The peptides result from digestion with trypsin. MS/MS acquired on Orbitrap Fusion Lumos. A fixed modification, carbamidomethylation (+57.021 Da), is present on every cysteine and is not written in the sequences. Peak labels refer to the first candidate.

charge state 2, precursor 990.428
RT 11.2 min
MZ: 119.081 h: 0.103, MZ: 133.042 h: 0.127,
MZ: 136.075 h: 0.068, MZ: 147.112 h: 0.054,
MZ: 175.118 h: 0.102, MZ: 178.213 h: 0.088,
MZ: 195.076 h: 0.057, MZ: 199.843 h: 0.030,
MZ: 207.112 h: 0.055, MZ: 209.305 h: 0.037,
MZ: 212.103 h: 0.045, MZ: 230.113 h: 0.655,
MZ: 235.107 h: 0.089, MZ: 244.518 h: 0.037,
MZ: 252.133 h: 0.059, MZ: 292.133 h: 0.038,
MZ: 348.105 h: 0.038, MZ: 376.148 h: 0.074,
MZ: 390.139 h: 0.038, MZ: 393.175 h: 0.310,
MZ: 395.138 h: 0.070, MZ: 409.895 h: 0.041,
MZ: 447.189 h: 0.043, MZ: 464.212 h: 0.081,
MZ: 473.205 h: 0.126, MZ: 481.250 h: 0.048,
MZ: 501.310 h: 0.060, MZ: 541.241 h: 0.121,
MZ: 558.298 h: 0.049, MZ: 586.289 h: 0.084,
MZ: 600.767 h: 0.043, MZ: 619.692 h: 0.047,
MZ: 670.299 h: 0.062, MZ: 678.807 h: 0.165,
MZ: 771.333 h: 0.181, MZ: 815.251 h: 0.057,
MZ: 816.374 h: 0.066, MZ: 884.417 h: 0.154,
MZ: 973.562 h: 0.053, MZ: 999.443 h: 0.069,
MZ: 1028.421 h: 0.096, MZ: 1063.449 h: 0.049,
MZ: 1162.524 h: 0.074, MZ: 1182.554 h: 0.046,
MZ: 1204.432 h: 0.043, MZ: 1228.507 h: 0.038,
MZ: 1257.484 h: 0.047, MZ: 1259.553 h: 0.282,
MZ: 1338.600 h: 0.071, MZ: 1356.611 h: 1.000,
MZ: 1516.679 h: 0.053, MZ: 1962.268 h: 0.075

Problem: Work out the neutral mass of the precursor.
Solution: Using (m/z − 1.00728) × 2, the mass is 1978.841 Da.

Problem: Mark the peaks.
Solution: imm(C(cam)) 133.042, imm(Y) 136.075, y1 147.112, YA-CO internal 207.112, b2-H2O 212.103, b2 230.113, YA internal 235.107, b3-NH3 376.148, b3 393.175, YAC internal 395.138, b4-NH3 447.189, b4 464.212, PPYD internal 473.205, y4 541.241, PPYDL internal 586.289, y11++ 678.807, y6 771.333, y7 884.417, y8 999.443, y10 1259.553, y11-H2O 1338.600, y11 1356.611

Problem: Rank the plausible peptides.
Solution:
#1 TQYACPPYDLTECSFK (99%)

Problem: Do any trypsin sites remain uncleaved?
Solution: Missed sites: 0.